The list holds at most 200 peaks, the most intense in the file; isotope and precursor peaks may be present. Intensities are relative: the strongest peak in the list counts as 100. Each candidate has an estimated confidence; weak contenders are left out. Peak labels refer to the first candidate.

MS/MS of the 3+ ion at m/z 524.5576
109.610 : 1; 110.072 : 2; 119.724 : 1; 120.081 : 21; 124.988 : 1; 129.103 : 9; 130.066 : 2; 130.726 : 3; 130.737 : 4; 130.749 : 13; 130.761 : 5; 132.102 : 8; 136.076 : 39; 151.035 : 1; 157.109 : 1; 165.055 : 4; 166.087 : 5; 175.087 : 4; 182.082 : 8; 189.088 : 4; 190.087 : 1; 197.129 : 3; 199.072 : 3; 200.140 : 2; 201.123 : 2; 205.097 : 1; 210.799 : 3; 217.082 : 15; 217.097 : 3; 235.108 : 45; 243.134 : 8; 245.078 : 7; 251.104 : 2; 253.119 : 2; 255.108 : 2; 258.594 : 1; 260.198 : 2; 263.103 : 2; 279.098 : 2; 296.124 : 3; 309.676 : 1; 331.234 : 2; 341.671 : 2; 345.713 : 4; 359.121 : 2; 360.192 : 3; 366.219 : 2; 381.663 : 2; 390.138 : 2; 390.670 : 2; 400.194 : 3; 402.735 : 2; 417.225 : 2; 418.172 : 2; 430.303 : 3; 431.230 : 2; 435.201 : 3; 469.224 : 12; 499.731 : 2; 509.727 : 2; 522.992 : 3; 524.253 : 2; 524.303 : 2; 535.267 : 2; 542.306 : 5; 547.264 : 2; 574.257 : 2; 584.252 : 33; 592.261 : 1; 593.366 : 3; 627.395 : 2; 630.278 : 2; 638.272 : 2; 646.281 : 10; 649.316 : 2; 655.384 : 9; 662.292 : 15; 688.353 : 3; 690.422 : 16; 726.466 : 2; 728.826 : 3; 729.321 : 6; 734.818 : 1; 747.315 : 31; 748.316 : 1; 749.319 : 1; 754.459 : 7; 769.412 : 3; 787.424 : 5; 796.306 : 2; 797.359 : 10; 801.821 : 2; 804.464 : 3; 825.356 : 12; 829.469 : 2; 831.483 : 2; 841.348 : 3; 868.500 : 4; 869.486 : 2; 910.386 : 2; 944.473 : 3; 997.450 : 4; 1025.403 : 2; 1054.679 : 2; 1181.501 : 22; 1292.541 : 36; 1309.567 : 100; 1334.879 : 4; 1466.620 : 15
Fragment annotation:
y1 +Y 182.082
y3 +RM 469.224
y4 +D 584.252
y5 +Y 747.315
y6 +Y 910.386
y7 +D 1025.403
y8 +R 1181.501
y9 +Q 1309.567
y10++ +F 728.826
b2 +DF 263.103
b4 +QR 547.264
b5 +D 662.292
b6 +Y 825.356
b9++ +YDR 630.278
y9-NH3 1292.541
y9-H2O++ 646.281
a2 235.108
a6 797.359
int DY-CO 251.104
int DY 279.098
int QRD 400.194
int RDY 435.201
imm. F 120.081
imm. Y 136.076
y5 isotope 748.316
y5 2nd isotope 749.319
Plausible peptides:
#1 DFQRDYYDRMY (prob. 99%)
Elemental formula: C70H94N18O22S
Explained intensity: 59%
Cleavages seen: 10 of 10
From protein: Heterogeneous nuclear ribonucleoproteins C1/C2 (HNRNPC, P07910)
Location: 127-137
Precursor neutral mass: 1570.651 Da
Stretches of unproven order: none

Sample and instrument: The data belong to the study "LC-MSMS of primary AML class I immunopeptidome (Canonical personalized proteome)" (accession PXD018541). organism=Homo sapiens. These peptides were analyzed without prior protease digestion. Note that the instrument was Q Exactive HF.